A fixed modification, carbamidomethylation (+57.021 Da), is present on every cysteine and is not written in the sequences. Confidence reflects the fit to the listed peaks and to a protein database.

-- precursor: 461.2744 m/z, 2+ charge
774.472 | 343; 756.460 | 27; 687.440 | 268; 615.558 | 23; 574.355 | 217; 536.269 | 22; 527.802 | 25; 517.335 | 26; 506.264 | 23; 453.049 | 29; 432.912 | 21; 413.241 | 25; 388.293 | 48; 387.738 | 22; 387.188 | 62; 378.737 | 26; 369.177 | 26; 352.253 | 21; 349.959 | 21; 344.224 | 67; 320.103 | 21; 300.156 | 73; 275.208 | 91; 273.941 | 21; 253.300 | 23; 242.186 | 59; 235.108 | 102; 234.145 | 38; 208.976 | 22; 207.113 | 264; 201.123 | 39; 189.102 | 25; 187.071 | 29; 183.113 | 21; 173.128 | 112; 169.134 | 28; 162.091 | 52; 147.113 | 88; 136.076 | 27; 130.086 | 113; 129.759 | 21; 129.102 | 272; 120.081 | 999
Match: FSLGEIKK
P(correct): 0.99
Modifications: none | Formula: C43H72N10O12 | Precursor error: +1.2 ppm | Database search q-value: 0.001 | From protein: Cyclin-dependent kinase 9 (LOC113505617, A0A7E5WUI6) | Protein's organism: Trichoplusia ni | Observed mass: 920.534 Da | Stretches of unproven order: none
Peaks accounted for: 147.113 = y(1) +K; 275.208 = y(2) +K; 388.293 = y(3) +I; 517.335 = y(4) +E; 574.355 = y(5) +G; 687.440 = y(6) +L; 344.224 = y(6)++; 774.472 = y(7) +S; 387.738 = y(7)++; 235.108 = b(2) +FS; 129.102 = y(1)-H2O; 130.086 = y(1)-NH3; 756.460 = y(7)-H2O; 378.737 = y(7)-H2O++; 207.113 = a(2); 173.128 = internal-SL-CO; 183.113 = internal-SL-H2O; 187.071 = internal-GE; 201.123 = internal-SL; 242.186 = internal-IK; 300.156 = internal-LGE; 387.188 = internal-SLGE; 413.241 = internal-LGEI; 120.081 = immonium F

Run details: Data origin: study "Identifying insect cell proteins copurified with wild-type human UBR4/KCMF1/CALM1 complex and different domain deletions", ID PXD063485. Organism(s): Trichoplusia ni. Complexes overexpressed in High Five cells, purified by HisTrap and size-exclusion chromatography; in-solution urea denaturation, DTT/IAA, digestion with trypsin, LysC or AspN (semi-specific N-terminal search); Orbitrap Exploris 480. Sample conditions: strain: High Five cells; material: purified recombinant human UBR4/KCMF1/CALM1 complex with copurified insect proteins; extract: HisTrap affinity and size-exclusion purification. Proteolysis: trypsin. Tandem mass spectra were obtained on Orbitrap Exploris 480 by means of HCD fragmentation.